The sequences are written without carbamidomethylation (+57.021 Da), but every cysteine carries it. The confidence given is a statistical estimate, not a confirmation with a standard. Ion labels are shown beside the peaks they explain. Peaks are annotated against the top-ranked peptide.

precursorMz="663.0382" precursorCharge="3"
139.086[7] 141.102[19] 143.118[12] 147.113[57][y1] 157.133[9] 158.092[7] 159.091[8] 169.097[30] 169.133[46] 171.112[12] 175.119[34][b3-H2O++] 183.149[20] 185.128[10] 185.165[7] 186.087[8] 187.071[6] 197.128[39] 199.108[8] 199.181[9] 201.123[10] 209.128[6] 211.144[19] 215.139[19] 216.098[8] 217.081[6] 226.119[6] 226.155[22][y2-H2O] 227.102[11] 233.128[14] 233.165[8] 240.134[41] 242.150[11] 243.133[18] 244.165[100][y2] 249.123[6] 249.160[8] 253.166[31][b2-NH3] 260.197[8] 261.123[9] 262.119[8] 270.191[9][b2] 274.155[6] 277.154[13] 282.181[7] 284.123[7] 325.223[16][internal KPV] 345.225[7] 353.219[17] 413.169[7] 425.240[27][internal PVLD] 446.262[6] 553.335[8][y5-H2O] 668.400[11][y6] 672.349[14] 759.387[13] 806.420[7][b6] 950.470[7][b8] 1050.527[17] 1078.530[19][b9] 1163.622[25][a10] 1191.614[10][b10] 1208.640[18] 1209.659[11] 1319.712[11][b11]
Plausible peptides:
1) LRPYFESGQLKPVLDPK | 99%
Modified residues: none; Calculated mass: 1986.0938 Da; Error: -0.5 ppm; Bond coverage: 8 of 16; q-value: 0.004; Measured neutral mass: 1986.093 Da; Order not shown by the fragments: L1-R2, P3-E6, S7-G8, P12-D15

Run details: The proteins had been digested by trypsin. The fragments were produced by HCD.